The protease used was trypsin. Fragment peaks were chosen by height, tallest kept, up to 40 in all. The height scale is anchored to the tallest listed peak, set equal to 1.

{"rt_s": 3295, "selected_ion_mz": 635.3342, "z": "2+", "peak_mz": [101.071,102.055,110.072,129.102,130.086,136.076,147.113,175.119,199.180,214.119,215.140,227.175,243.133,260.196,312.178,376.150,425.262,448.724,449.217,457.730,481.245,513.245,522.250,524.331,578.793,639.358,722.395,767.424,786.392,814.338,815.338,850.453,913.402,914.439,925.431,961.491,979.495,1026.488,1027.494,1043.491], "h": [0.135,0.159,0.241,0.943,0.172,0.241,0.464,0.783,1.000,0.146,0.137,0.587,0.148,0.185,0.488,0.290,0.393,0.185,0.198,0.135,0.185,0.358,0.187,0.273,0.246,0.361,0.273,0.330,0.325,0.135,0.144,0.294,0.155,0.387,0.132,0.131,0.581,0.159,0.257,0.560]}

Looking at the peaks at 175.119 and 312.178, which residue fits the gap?
The distance between the peaks is 137.059, which fits the residue mass of histidine (H), 137.059.

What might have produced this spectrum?
ILEQM[+15.9949]DVIHR (prob. 99%)

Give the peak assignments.
mz,ion
199.180,a2+
175.119,y1+
227.175,b2+
979.495,y8-CH4SO+
1043.491,y8+
312.178,y2+
425.262,y3+
639.358,y5+
513.245,y8-H2O++
786.392,y6+
850.453,y7-CH4SO+
524.331,y4+
722.395,y6-CH4SO+
578.793,y9++
110.072,imm(H)
449.217,y7-NH3++
522.250,y8++
448.724,y7-H2O++
102.055,imm(E)
243.133,internal-LE
215.140,internal-LE-CO
457.730,y7++
101.071,imm(Q)

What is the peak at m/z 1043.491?
m/z 1043.491 is labelled y8+, which refers to the last 8 residues (EQMDVIHR), charge 1+.

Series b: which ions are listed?
b2.

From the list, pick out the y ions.
y1, y2, y3, y4, y5, y6, y7, y8 and y9.